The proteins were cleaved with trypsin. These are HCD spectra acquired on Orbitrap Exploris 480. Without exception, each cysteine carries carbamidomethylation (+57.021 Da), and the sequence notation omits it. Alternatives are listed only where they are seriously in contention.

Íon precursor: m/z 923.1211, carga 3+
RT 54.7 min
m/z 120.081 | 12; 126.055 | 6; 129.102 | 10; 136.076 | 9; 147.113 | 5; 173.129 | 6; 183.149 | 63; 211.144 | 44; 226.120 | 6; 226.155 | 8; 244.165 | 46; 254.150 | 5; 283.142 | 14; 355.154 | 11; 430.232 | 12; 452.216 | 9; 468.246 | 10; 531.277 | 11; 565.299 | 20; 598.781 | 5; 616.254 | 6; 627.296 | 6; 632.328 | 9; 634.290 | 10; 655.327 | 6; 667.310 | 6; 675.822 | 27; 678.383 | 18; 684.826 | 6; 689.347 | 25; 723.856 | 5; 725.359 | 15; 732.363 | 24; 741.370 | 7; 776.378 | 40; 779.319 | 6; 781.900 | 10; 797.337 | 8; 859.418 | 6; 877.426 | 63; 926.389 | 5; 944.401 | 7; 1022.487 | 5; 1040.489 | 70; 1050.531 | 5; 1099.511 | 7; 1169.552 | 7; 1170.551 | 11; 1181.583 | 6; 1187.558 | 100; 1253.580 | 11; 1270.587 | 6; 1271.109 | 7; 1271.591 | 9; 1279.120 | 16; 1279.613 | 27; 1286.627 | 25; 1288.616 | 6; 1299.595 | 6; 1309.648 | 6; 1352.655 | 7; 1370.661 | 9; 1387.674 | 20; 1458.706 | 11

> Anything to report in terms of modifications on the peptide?
Nope.

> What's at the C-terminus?
That is lysine (K).

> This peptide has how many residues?
Number of residues: 25.

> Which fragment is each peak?
120.08,immonium F
129.10,y1-H2O
136.08,immonium Y
147.11,y1
183.15,a2
211.14,b2
226.12,int PQ
226.16,y2-H2O
244.17,y2
430.23,y4
452.22,int PPQE
468.25,int PQEI
531.28,y5
565.30,b5
632.33,y6
655.33,b11++
678.38,b6
689.35,y7
732.36,b13-H2O++
741.37,b13++
776.38,y8
781.90,b14-H2O++
877.43,y9
1022.49,y10-H2O
1040.49,y10
1181.58,b10
1187.56,y11
1270.59,y23-NH3++
1279.12,y23++
1279.61,y23++ 13C
1286.63,y12
1309.65,b11
1387.67,y13
1458.71,y14

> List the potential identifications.
#1 LPPQEIKEDMQATVFYTSGTTGEPK (prob. 99%)

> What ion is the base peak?
The signal at m/z 1187.558 is annotated y11: the last 11 residues (FYTSGTTGEPK), charge 1+.

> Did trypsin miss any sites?
After K7; 1 in total.

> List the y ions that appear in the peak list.
y1, y2, y4, y5, y6, y7, y8, y9, y10, y11, y12, y13, y14 and y23.

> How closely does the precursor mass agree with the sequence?
Calculated m/z 923.1213 implies an error of -0.3 ppm.